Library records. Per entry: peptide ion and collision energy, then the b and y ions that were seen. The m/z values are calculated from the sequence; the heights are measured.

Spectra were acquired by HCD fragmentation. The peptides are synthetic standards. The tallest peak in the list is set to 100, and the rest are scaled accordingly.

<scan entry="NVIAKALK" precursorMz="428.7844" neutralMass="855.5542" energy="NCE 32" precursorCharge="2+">
<mz_values>147.113 214.119 260.197 265.687 322.229 327.203 331.234 371.763 398.240 459.329 526.335 530.366 597.372 643.450 710.456 742.519</mz_values>
<intensity_values>12 38 7 1 7 6 21 6 1 12 1 45 4 100 1 4</intensity_values>
<ion>"y1" "b2" "y2" "y5^2" "y6^2" "b3" "y3" "y7^2" "b4" "y4" "b5" "y5" "b6" "y6" "b7" "y7"</ion>
</scan>

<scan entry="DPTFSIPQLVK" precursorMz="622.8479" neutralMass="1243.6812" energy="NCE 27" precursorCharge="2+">
<mz_values>147.113 213.087 246.181 292.692 314.135 359.265 461.203 466.284 487.324 516.808 548.235 565.334 584.377 661.319 697.461 784.493 886.430 931.561 999.515 1032.609 1098.583</mz_values>
<intensity_values>8 15 5 1 34 4 10 1 2 3 11 18 77 7 19 100 2 53 2 30 2</intensity_values>
<ion>"y1" "b2" "y2" "y5^2" "b3" "y3" "b4" "y8^2" "y4" "y9^2" "b5" "y10^2" "y5" "b6" "y6" "y7" "b8" "y8" "b9" "y9" "b10"</ion>
</scan>

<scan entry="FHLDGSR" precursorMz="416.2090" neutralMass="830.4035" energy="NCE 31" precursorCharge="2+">
<mz_values>175.119 262.151 285.135 319.172 342.675 398.219 434.199 513.246 547.283 570.267 657.299 684.342</mz_values>
<intensity_values>6 1 63 47 82 7 32 1 100 1 1 6</intensity_values>
<ion>"y1" "y2" "b2" "y3" "y6^2" "b3" "y4" "b4" "y5" "b5" "b6" "y6"</ion>
</scan>

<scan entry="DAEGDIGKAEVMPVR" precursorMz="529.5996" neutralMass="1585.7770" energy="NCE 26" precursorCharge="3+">
<mz_values>175.119 186.124 187.071 251.644 274.187 301.178 316.114 371.240 373.135 465.265 488.162 493.776 502.281 550.318 601.246 601.349 607.832 636.342 700.864 730.392 736.382 786.363 801.429 857.400 929.524 986.443 1085.511</mz_values>
<intensity_values>4 9 37 3 1 1 10 35 2 3 3 19 19 23 2 14 13 100 85 8 2 1 16 2 2 5 4</intensity_values>
<ion>"y1" "y3^2" "b2" "y4^2" "y2" "y5^2" "b3" "y3" "b4" "y8^2" "b5" "y9^2" "y4" "y10^2" "b6" "y5" "y11^2" "y12^2" "y13^2" "y6" "y14^2" "b8" "y7" "b9" "y8" "b10" "b11"</ion>
</scan>

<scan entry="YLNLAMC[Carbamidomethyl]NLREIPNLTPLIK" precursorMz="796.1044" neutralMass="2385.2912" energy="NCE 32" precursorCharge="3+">
<mz_values>147.113 260.197 277.155 373.281 391.198 448.284 470.334 504.282 571.381 575.319 625.313 684.465 689.834 703.940 706.359 760.962 798.508 840.977 895.561 906.497 942.016 998.558 1055.579 1112.121 1378.661</mz_values>
<intensity_values>18 25 55 3 69 8 100 8 11 4 2 4 2 2 4 3 4 19 45 42 62 24 56 6 3</intensity_values>
<ion>"y1" "y2" "b2" "y3" "b3" "y8^2" "y4" "b4" "y5" "b5" "b10^2" "y6" "b11^2" "y12^2" "b6" "y13^2" "y7" "y14^2" "y8" "y15^2" "y16^2" "y17^2" "y18^2" "y19^2" "b11"</ion>
</scan>

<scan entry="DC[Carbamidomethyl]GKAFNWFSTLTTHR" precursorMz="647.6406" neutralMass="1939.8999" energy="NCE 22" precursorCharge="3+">
<mz_values>175.119 276.065 314.182 364.706 408.222 413.226 481.756 490.208 514.273 563.742 574.796 607.258 627.357 679.287 714.324 728.405 740.870 793.330 804.918 815.437 833.428 883.901 962.505 979.409 1213.510</mz_values>
<intensity_values>4 6 4 8 29 8 17 43 53 29 5 9 22 4 6 32 22 18 6 100 46 5 24 36 5</intensity_values>
<ion>"y1" "b2" "y5^2" "y6^2" "y7^2" "y3" "y8^2" "b8^2" "y4" "b9^2" "y9^2" "b10^2" "y5" "b6" "b12^2" "y6" "y12^2" "b7" "y13^2" "y7" "y14^2" "b15^2" "y8" "b8" "b10"</ion>
</scan>

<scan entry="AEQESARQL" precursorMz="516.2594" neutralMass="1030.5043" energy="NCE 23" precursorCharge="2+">
<mz_values>132.102 201.087 260.160 287.669 329.146 352.190 386.683 416.220 450.712 458.188 480.741 487.299 545.220 574.331 616.257 703.373 772.358 831.432 900.417 960.474</mz_values>
<intensity_values>4 56 9 2 35 1 3 100 23 21 12 27 7 72 3 77 18 67 7 1</intensity_values>
<ion>"y1" "b2" "y2" "y5^2" "b3" "y6^2" "b7^2" "y7^2" "b8^2" "b4" "y8^2" "y4" "b5" "y5" "b6" "y6" "b7" "y7" "b8" "y8"</ion>
</scan>

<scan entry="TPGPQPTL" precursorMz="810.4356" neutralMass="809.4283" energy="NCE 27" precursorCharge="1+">
<mz_values>199.108 233.150 256.129 330.202 353.182 458.261 481.241 555.314 578.293 612.335 679.341 709.388</mz_values>
<intensity_values>15 8 2 100 4 6 82 27 5 53 22 62</intensity_values>
<ion>"b2" "y2" "b3" "y3" "b4" "y4" "b5" "y5" "b6" "y6" "b7" "y7"</ion>
</scan>

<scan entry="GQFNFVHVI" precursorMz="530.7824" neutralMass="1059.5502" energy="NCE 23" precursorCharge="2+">
<mz_values>132.102 186.087 231.170 333.156 364.708 368.229 415.701 438.242 447.199 465.235 467.298 502.272 594.267 614.366 693.336 728.409 830.394 875.477 929.463</mz_values>
<intensity_values>4 78 5 12 1 22 1 10 4 2 21 3 4 17 2 35 3 100 2</intensity_values>
<ion>"y1" "b2" "y2" "b3" "y6^2" "y3" "b7^2" "y7^2" "b4" "b8^2" "y4" "y8^2" "b5" "y5" "b6" "y6" "b7" "y7" "b8"</ion>
</scan>

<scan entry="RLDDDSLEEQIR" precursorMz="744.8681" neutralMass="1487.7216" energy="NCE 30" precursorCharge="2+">
<mz_values>175.119 270.192 288.203 385.219 416.262 500.246 545.304 615.273 702.305 815.389 874.463 944.432 989.490 1073.475 1104.517 1201.533 1219.544 1314.617 1332.628</mz_values>
<intensity_values>50 7 5 50 27 82 28 96 6 20 100 44 84 27 56 32 22 22 16</intensity_values>
<ion>"y1" "b2" "y2" "b3" "y3" "b4" "y4" "b5" "b6" "b7" "y7" "b8" "y8" "b9" "y9" "b10" "y10" "b11" "y11"</ion>
</scan>

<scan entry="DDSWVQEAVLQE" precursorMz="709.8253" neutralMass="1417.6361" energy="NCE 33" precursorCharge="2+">
<mz_values>148.060 231.061 276.119 318.093 389.203 504.173 559.309 603.241 688.351 731.299 816.410 860.342 915.478 931.379 1030.448</mz_values>
<intensity_values>100 34 89 38 42 35 7 28 4 9 4 21 5 31 13</intensity_values>
<ion>"y1" "b2" "y2" "b3" "y3" "b4" "y5" "b5" "y6" "b6" "y7" "b7" "y8" "b8" "b9"</ion>
</scan>

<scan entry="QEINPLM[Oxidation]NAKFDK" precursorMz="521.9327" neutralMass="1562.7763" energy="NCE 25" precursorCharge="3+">
<mz_values>147.113 258.108 262.140 361.695 371.193 409.208 435.213 485.235 491.755 537.303 540.281 582.288 597.303 608.340 653.845 695.372 709.343 718.366 722.383 869.419 982.503 1079.555</mz_values>
<intensity_values>6 6 1 1 2 3 4 4 4 2 100 2 44 1 18 1 2 4 5 12 1 3</intensity_values>
<ion>"y1" "b2" "y2" "y6^2" "b3" "y3" "y7^2" "b4" "y8^2" "y4" "y9^2" "b5" "y10^2" "y5" "y11^2" "b6" "b12^2" "y12^2" "y6" "y7" "y8" "y9"</ion>
</scan>

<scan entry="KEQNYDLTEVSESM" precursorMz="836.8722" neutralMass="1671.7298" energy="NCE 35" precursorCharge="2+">
<mz_values>150.058 237.090 258.145 366.133 386.203 496.738 500.246 561.259 610.793 654.309 663.310 778.337 891.421 992.468 1121.511 1220.579</mz_values>
<intensity_values>62 100 5 4 9 10 7 3 3 4 19 41 30 19 40 8</intensity_values>
<ion>"y1" "y2" "b2" "y3" "b3" "b8^2" "b4" "b9^2" "b10^2" "b11^2" "b5" "b6" "b7" "b8" "b9" "b10"</ion>
</scan>